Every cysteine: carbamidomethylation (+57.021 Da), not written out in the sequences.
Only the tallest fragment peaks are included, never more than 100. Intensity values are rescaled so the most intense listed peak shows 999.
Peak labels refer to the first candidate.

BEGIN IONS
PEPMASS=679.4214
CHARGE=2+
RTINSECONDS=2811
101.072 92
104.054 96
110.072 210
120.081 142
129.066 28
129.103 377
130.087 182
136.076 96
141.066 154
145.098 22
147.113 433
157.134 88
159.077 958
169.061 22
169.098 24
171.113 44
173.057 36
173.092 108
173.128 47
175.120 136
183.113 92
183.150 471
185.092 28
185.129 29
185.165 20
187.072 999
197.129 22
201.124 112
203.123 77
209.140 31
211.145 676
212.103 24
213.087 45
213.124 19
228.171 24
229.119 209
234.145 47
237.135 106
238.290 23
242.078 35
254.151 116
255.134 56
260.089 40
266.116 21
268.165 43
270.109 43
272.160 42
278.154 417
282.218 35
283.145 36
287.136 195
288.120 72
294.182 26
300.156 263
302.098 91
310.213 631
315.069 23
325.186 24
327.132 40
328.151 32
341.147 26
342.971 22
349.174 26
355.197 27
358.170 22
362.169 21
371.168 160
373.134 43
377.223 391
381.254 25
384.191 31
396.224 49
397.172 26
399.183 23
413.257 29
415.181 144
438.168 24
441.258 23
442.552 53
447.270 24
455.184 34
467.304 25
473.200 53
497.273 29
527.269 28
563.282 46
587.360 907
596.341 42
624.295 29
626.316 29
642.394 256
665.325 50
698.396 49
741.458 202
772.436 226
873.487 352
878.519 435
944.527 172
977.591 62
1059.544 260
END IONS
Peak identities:
y1	175.120
y6	642.394
y7	741.458
y8	878.519
y9	977.591
b2	171.113
b3	268.165
b4	381.254
immonium H	110.072
Proposed peptide: VAPLVHVGSPLIR
Assignment confidence: highly likely
Alternative assignments: none
Modified residues: none; Calculated mass: 1356.8242 Da; Precursor error: +3.0 ppm; Backbone bonds with an ion: 7 of 12; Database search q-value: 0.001; From protein: Ser/Thr phosphatase family protein (FUT82_10335, A0A0B7GWH9); Residues: 152-164; Precursor neutral mass: 1356.828 Da
Probable second peptide in the scan: DALDATGQPIVMK, 2+, precursor 679.86. Ions: y1 147.113, b2 187.072, y2 278.154, b3 300.156, y3 377.223, b4 415.181, y5 587.360, y7 772.436, y8 873.487, y9 944.527

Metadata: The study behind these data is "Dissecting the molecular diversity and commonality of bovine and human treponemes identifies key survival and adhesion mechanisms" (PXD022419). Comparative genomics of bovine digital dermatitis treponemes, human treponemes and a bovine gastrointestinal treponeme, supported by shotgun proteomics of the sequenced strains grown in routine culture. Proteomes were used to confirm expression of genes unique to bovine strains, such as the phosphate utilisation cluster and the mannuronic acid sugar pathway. Cleaved with trypsin. Instrument: Q Exactive.